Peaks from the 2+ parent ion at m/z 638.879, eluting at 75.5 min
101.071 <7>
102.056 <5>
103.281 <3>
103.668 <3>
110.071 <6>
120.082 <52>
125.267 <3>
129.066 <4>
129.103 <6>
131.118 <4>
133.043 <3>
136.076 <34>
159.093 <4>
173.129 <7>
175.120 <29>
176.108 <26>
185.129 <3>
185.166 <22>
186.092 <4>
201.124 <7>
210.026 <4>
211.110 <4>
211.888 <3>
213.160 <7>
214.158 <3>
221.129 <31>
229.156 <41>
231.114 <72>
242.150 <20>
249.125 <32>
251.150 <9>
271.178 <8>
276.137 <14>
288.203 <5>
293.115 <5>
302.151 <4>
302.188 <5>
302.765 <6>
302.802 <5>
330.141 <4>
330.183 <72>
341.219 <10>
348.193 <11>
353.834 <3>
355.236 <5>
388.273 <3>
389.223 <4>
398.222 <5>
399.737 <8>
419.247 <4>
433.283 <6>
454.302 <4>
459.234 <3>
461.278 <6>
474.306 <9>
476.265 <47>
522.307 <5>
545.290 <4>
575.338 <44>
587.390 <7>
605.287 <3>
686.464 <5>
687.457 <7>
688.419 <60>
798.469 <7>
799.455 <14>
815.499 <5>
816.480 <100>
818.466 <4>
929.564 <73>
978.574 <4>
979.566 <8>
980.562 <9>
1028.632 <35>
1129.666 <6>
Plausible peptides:
1. FTVIQLVGMLR (99%)
Modifications: none | Calculated monoisotopic mass: 1275.7373 Da | Share of listed intensity explained: 71% | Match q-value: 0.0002 | Observed mass: 1275.743 Da | Stretches of unproven order: F1-T2
What each peak is: 101.071 (Q immonium); 120.082 (F immonium); 173.129 (internal TV-CO); 175.120 (y1); 185.166 (internal VI-CO); 201.124 (internal TV); 213.160 (internal VI); 214.158 (internal IQ-CO); 221.129 (a2); 231.114 (b2-H2O); 242.150 (internal IQ); 249.125 (b2); 271.178 (y2-NH3); 288.203 (y2); 330.183 (b3-H2O); 341.219 (internal VIQ); 348.193 (b3); 355.236 (internal IQL); 419.247 (y3); 433.283 (a4); 454.302 (internal VIQL); 461.278 (b4); 476.265 (y4); 575.338 (y5); 688.419 (y6); 799.455 (y7-NH3); 816.480 (y7); 929.564 (y8); 1028.632 (y9)

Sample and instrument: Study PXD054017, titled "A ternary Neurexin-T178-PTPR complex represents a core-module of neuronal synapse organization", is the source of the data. Species in the dataset: Mus musculus and Rattus norvegicus. Protease used: trypsin. Which fragmentation method? HCD.